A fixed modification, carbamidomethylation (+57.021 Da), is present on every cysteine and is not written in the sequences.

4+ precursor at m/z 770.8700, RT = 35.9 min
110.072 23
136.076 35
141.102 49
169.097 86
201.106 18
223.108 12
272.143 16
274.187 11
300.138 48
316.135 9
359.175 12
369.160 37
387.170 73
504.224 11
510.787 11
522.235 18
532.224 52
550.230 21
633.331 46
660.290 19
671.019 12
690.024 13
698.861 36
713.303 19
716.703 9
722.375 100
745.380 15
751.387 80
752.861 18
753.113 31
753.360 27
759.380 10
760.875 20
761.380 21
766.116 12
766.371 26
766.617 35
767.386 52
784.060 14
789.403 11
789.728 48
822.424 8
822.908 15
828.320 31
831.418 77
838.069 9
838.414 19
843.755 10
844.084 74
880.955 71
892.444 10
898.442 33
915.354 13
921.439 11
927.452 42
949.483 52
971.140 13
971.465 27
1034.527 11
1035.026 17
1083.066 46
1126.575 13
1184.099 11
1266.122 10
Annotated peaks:
110.072 → Imm-H
136.076 → Imm-Y
510.787 → y9 2+
633.331 → y12 2+
671.019 → y18 3+
690.024 → y19 3+
698.861 → y13 2+
722.375 → y20 3+
751.387 → y21 3+
766.371 → p-H2O 4+
766.617 → p-NH3 4+
767.386 → y14 2+
789.403 → y22 3+
822.424 → y15-H2O 2+
822.908 → y15-NH3 2+
831.418 → y15 2+
843.755 → y23 3+
880.955 → y16 2+
949.483 → y17 2+
1034.527 → y19 2+
1035.026 → y19 2+ isotope
1083.066 → y20 2+
1126.575 → y21 2+
First choice: (+42.01)-AGMSYYNSPGLHVQHMGTSHGITRPSPR (fairly confident)
PTMs: acetylation on the N-terminus
Calculated mass: 3079.4505 Da
Precursor error: +0.1 ppm
Matched intensity: 43%
Backbone bonds with an ion: 13 of 27
Observed mass: 3079.451 Da

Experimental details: The biological source of the sample is Homo sapiens. enzyme=trypsin. Method used for fragmentation: HCD.